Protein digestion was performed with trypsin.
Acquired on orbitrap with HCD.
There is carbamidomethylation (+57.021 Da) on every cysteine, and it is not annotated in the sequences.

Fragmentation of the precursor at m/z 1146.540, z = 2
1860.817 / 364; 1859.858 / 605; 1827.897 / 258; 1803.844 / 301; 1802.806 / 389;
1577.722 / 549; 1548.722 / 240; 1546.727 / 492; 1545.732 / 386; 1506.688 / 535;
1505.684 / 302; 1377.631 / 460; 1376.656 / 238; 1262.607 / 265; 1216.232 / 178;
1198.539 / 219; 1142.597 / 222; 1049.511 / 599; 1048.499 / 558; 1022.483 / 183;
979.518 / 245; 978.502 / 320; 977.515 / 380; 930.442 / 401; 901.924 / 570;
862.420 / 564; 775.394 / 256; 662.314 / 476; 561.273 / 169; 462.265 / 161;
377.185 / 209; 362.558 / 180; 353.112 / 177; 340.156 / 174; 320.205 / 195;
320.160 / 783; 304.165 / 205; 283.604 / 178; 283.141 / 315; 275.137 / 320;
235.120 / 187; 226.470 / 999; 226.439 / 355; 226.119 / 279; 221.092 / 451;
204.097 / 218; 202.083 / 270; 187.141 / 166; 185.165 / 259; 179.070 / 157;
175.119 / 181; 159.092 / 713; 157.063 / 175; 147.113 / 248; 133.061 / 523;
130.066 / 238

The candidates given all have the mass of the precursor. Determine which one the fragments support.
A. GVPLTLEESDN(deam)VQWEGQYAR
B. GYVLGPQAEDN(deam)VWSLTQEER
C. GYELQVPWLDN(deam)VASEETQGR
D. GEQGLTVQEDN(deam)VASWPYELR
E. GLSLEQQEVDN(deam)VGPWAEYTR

(B)

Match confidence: high
Interpreted peaks: 159.092 immonium W | 175.119 y1 | 221.092 b2 | 226.119 int PQ | 283.141 int GPQ | 304.165 y2 | 320.160 b3 | 561.273 y4 | 662.314 y5 | 775.394 y6 | 862.420 y7 | 901.924 y15++ | 930.442 y16++ | 1048.499 y8 | 1049.511 y8 M+1 | 1262.607 y10 | 1377.631 y11 | 1506.688 y12 | 1577.722 y13 | 1802.806 y15 | 1859.858 b17